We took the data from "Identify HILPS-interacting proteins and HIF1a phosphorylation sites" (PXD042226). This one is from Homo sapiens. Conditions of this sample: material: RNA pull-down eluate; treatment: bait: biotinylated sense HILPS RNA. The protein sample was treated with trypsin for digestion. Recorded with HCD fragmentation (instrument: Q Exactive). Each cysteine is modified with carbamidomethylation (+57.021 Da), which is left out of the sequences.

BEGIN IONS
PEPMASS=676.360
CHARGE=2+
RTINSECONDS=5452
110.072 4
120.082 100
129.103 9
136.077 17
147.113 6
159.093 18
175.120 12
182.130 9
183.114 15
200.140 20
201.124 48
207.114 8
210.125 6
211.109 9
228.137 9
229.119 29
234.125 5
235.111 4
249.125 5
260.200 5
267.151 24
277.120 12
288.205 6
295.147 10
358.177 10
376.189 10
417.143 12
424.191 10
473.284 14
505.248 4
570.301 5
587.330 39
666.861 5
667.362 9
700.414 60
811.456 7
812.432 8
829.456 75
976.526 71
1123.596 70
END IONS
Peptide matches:
1. Q(deam)VFFELNGQLR [0.98]
Modified residues: deamidation on Q1 | Explained intensity: 82% | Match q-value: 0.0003 | Species: Homo sapiens | Observed mass: 1350.705 Da
What each peak is: 175.120 is y1+ | 288.205 is y2+ | 473.284 is y4+ | 587.330 is y5+ | 700.414 is y6+ | 829.456 is y7+ | 976.526 is y8+ | 1123.596 is y9+ | 229.119 is b2+ | 376.189 is b3+ | 570.301 is y5-NH3+ | 812.432 is y7-NH3+ | 211.109 is b2-H2O+ | 358.177 is b3-H2O+ | 505.248 is b4-H2O+ | 201.124 is a2+ | 200.140 is LN-CO internal | 228.137 is LN internal | 249.125 is FE-CO internal | 267.151 is FF-CO internal | 277.120 is FE internal | 295.147 is FF internal | 424.191 is FFE internal | 120.082 is immonium F